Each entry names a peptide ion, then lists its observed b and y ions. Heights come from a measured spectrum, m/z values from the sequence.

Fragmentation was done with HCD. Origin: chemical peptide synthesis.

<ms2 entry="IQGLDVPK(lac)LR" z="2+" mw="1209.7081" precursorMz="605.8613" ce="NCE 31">
<peak_mz>175.119 242.150 288.203 299.171 342.724 488.319 527.282 549.319 585.372 684.440 799.467 912.551 969.573 1097.631</peak_mz>
<RelativeIntensity>421 465 52 298 8 13 10 50 828 375 407 94 999 42</RelativeIntensity>
<ion>"y1" "b2" "y2" "b3" "y5++" "y3" "b5" "y9++" "y4" "y5" "y6" "y7" "y8" "y9"</ion>
</ms2>

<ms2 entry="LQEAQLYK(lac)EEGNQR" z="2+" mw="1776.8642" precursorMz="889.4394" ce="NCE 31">
<peak_mz>175.119 242.150 303.178 371.193 417.220 442.230 466.725 474.242 570.288 603.284 604.799 668.828 683.372 704.347 732.327 768.868 832.897 846.436 932.443 1046.552 1095.506 1208.591 1336.649 1407.686 1536.729 1664.787</peak_mz>
<RelativeIntensity>212 984 65 452 66 276 5 456 146 373 5 13 122 16 557 4 11 58 744 8 999 600 410 283 281 1</RelativeIntensity>
<ion>"y1" "b2" "y2" "b3" "y3" "b4" "y7++" "y4" "b5" "y5" "y9++" "y10++" "b6" "y11++" "y6" "y12++" "y13++" "b7" "y7" "b8" "y8" "y9" "y10" "y11" "y12" "y13"</ion>
</ms2>

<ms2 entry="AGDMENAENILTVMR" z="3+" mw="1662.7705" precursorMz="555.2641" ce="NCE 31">
<peak_mz>129.066 175.119 203.118 244.093 253.641 306.159 310.183 366.725 375.133 405.228 504.176 506.276 618.219 619.360 689.256 732.444 768.363 818.299 846.487 932.341 975.529 1045.426 1046.566</peak_mz>
<RelativeIntensity>109 313 66 252 6 89 71 38 69 199 77 999 65 759 83 64 2 53 114 107 14 67 3</RelativeIntensity>
<ion>"b2" "y1" "y3++" "b3" "y4++" "y2" "y5++" "y6++" "b4" "y3" "b5" "y4" "b6" "y5" "b7" "y6" "y13++" "b8" "y7" "b9" "y8" "b10" "y9"</ion>
</ms2>

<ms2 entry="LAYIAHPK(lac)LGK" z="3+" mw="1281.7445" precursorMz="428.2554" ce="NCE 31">
<peak_mz>147.113 185.128 204.134 259.171 307.697 317.218 348.192 376.227 411.745 461.276 468.287 517.334 549.819 585.338 614.387 669.372 751.446 822.483 935.567 966.541 1098.631</peak_mz>
<RelativeIntensity>157 394 172 1 65 122 189 202 222 9 392 102 480 255 999 1 210 471 97 30 8</RelativeIntensity>
<ion>"y1" "b2" "y2" "y4++" "y5++" "y3" "b3" "y6++" "y7++" "b4" "y8++" "y4" "y9++" "y10++" "y5" "b6" "y6" "y7" "y8" "b8" "y9"</ion>
</ms2>

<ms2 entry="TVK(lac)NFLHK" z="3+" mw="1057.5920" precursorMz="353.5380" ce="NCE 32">
<peak_mz>142.589 147.113 199.132 201.123 258.145 272.666 284.172 329.687 331.679 397.256 401.239 429.745 479.279 515.282 544.324 658.367 662.351 858.483</peak_mz>
<RelativeIntensity>32 368 23 212 29 56 414 10 24 133 16 999 279 44 203 230 16 91</RelativeIntensity>
<ion>"y2++" "y1" "y3++" "b2" "b4++" "y4++" "y2" "y5++" "b5++" "y3" "b3" "y6++" "y7++" "b4" "y4" "y5" "b5" "y6"</ion>
</ms2>

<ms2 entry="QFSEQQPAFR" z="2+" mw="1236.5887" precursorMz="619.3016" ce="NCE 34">
<peak_mz>175.119 276.134 322.187 363.166 373.701 393.224 490.277 492.209 618.336 620.267 746.394 875.437 962.469 1109.537</peak_mz>
<RelativeIntensity>294 89 86 32 5 56 999 35 279 14 338 215 969 124</RelativeIntensity>
<ion>"y1" "b2" "y2" "b3" "y6++" "y3" "y4" "b4" "y5" "b5" "y6" "y7" "y8" "y9"</ion>
</ms2>

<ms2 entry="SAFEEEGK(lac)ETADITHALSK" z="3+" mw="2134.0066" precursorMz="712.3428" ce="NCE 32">
<peak_mz>147.113 159.076 234.145 306.145 328.690 385.232 418.266 435.187 442.745 478.264 528.788 555.325 564.230 593.309 656.373 693.273 693.367 721.878 750.294 769.457 786.399 850.921 884.484 915.442 950.410 955.521 988.976 1024.495 1056.568 1185.611 1385.727 1442.749 1700.834</peak_mz>
<RelativeIntensity>848 999 805 473 25 347 454 150 17 85 463 304 75 125 568 16 334 422 18 242 250 568 757 170 67 608 386 49 651 692 15 260 35</RelativeIntensity>
<ion>"y1" "b2" "y2" "b3" "y6++" "y7++" "y4" "b4" "y8++" "y9++" "y10++" "y5" "b5" "y11++" "y6" "b6" "y12++" "y13++" "b7" "y7" "y14++" "y15++" "y8" "y16++" "b8" "y9" "y17++" "y18++" "y10" "y11" "y12" "y13" "y15"</ion>
</ms2>

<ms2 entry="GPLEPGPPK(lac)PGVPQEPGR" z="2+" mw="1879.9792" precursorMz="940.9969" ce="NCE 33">
<peak_mz>155.081 175.119 268.166 329.193 397.208 458.236 551.282 617.333 665.859 683.347 694.370 742.896 839.437 936.490 945.504 1136.606 1198.647 1233.659 1330.711 1387.733 1484.786</peak_mz>
<RelativeIntensity>320 157 164 277 134 48 37 39 958 605 139 698 40 999 72 73 67 307 212 110 687</RelativeIntensity>
<ion>"b2" "y1" "b3" "y3" "b4" "y4" "b6" "y11++" "y12++" "y6" "y13++" "y14++" "y8" "y9" "b9" "y10" "b12" "y11" "y12" "y13" "y14"</ion>
</ms2>

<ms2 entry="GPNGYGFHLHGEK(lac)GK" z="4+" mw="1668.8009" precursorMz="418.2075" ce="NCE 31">
<peak_mz>147.113 155.081 204.134 243.129 267.150 269.124 295.661 360.839 364.190 375.533 394.540 420.732 448.895 467.902 489.262 505.916 508.572 538.267 540.754 546.231 562.796 569.265 590.314 591.307 672.838 701.349 727.373 840.457 977.516</peak_mz>
<RelativeIntensity>559 434 225 77 24 53 28 16 137 12 142 83 18 16 264 13 13 24 26 3 208 5 322 999 163 236 276 117 14</RelativeIntensity>
<ion>"y1" "b2" "y2" "y6+++" "y4++" "b3" "y5++" "b10+++" "y6++" "y9+++" "y10+++" "y7++" "y11+++" "y12+++" "y8++" "y13+++" "b14+++" "y14+++" "b10++" "b6" "y9++" "b11++" "y5" "y10++" "y11++" "y12++" "y6" "y7" "y8"</ion>
</ms2>